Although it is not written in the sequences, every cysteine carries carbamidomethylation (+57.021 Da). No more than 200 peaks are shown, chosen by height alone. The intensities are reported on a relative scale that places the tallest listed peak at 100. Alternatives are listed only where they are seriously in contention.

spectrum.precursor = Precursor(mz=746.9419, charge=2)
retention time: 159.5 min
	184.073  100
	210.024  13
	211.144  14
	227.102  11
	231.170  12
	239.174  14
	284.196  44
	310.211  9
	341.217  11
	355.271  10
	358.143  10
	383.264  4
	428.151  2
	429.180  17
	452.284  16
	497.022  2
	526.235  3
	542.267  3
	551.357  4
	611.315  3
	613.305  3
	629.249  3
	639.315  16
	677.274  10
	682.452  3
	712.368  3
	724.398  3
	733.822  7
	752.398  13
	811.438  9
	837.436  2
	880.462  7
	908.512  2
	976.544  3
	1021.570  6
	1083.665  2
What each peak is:
y2+	231.170
y6+	682.452
b3+	284.196
b4+	383.264
b8+	811.438
b10+	1021.570
y3-H2O+	341.217
a4+	355.271
Interpretation: LAVVPEMAPLLQVL
Probability: 0.85
Other contenders: none found
Modifications: none
Monoisotopic mass: 1491.8735 Da
Matched intensity: 25%
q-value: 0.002
From protein: Alpha-2-macroglobulin (LOC106612537, A0ABM3FAY5)
Position in protein: 544-557
Protein's organism: Salmo salar

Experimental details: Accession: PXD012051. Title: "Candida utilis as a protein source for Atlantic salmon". Taxonomy: Salmo salar. Recorded for this sample: material: blood plasma. Protein digestion was performed with trypsin. Acquisition was done on Q Exactive.